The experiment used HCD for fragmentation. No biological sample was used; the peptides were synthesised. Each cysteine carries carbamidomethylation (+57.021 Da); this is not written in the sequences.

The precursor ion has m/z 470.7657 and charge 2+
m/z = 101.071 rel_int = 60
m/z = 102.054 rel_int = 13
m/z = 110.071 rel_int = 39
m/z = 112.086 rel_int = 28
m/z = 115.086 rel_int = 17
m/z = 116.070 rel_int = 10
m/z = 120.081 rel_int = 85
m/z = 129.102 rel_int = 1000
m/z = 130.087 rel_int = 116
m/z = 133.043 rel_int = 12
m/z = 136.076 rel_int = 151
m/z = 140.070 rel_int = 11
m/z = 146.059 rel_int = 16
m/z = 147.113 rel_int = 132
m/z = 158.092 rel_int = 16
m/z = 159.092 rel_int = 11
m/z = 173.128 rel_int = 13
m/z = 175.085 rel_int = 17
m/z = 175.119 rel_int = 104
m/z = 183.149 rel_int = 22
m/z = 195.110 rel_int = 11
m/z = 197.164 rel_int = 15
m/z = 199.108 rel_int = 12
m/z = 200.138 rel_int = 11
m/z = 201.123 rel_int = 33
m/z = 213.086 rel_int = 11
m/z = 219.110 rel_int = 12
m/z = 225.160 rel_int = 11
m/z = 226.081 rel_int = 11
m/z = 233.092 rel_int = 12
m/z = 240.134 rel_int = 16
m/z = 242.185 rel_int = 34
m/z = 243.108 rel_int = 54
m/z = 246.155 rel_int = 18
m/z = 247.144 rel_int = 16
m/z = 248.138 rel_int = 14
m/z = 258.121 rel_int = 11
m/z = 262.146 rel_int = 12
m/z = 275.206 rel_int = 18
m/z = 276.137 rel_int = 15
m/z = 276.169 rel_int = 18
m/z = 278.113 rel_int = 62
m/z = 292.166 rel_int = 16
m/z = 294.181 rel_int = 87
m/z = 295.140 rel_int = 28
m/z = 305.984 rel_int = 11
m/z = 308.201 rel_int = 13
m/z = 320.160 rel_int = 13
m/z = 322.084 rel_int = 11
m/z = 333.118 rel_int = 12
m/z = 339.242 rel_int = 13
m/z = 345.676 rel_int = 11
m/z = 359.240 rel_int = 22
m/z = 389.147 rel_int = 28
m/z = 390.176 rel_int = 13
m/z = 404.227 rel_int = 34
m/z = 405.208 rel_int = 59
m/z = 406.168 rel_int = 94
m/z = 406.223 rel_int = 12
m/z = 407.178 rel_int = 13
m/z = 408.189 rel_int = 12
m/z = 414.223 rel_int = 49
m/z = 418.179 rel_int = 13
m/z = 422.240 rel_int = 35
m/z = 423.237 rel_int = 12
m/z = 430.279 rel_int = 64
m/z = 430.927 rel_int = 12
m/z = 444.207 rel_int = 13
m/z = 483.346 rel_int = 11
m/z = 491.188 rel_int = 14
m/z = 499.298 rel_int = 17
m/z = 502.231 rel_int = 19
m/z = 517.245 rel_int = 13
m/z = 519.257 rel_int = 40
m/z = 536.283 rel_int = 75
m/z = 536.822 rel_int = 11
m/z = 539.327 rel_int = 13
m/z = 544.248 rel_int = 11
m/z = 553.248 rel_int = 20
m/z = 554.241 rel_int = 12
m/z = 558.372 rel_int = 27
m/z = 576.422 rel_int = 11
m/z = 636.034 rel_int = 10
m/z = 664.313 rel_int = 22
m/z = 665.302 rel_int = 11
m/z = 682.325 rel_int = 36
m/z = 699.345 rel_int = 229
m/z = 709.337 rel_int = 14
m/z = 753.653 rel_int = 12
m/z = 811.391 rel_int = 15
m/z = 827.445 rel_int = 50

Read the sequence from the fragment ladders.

The precursor at m/z 470.7657 with charge 2+ has a neutral mass of 939.517 Da.

y ions: C-terminus first, starting mass water plus a proton (19.018):
y1 147.113: +128.095 = K
y2 294.181: +147.068 = F
y3 422.240: +128.059 = Q
y4 536.283: +114.043 = N
y5 699.345: +163.062 = Y
y6 827.445: +128.100 = K
Difference between MH+ and the last y ion: 113.08 = L/I

The peptide that matches is LKYNQFK, with a calculated mass of 939.518 Da. The steps do not tell L from I, so the letters chosen there are not shown by the ladders.

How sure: secure
Explained peaks: 101.071: Q immonium, 120.081: F immonium, 129.102: y1-H2O, 130.087: y1-NH3, 136.076: Y immonium, 147.113: y1, 225.160: b2-NH3, 242.185: b2, 276.169: y2-H2O, 294.181: y2, 390.176: NQF internal, 404.227: y3-H2O, 405.208: y3-NH3, 414.223: y6++, 422.240: y3, 519.257: y4-NH3, 536.283: y4, 682.325: y5-NH3, 699.345: y5, 827.445: y6